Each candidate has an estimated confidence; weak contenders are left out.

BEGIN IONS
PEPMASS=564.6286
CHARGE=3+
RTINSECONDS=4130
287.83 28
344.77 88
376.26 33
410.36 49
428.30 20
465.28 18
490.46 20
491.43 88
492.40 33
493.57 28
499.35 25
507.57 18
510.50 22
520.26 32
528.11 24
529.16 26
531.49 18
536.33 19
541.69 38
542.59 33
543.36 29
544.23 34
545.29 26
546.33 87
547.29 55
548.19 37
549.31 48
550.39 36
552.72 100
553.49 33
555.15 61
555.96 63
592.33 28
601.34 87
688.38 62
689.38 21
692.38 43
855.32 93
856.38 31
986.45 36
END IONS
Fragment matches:
* 376.26 = y1
* 428.30 = b5(2+)
* 491.43 = y2
* 492.40 = y2 iso1
* 536.33 = y7(2+)
* 592.33 = y3
* 601.34 = b8(2+)
* 692.38 = b4
* 986.45 = b6
First choice: [+229.1629]-EYVAYMNTDK[+229.1629]
Match probability: 99%
Modifications: a TMT 6/10/11-plex tag on the N-terminus and a TMT 6/10/11-plex tag on K10
Formula: C70[13C]8H120N14[15N]2O23S
Calculated mass: 1690.8642 Da
Precursor mass error: -0.1 ppm
Intensity explained: 23%
Observed mass: 1690.864 Da

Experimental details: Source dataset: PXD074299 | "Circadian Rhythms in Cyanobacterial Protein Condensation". The sample was obtained from Synechococcus elongatus PCC 7942 = FACHB-805. The study asks how the circadian clock controls glycogen metabolism in the cyanobacterium Synechococcus elongatus PCC 7942, focusing on rhythmic condensation of glycogen synthase GlgA. Cells collected at dawn and dusk were separated into insoluble pellet and soluble supernatant fractions, and their proteomes were compared by TMT-labelled quantitative proteomics. Sample conditions: strain: PCC 7942; time: dawn; extract: insoluble pellet fraction. Proteins were cut into peptides with trypsin. MS instrument: Orbitrap Fusion Lumos | fragmentation: CID. The fragment scans are low resolution (about ±0.5 m/z).